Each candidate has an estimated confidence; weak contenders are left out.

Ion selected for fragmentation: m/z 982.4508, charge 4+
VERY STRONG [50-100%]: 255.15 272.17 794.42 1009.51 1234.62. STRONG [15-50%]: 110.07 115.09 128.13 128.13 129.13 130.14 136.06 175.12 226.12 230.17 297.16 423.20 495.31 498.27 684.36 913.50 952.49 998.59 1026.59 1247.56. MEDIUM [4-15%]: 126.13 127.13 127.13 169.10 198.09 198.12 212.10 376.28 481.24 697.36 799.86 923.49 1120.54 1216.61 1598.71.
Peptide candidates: not identified
Neutral mass: 3925.774 Da

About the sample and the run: The sample comes from Mus musculus. The sample: strain: C57BL/6J; material: pancreatic islets.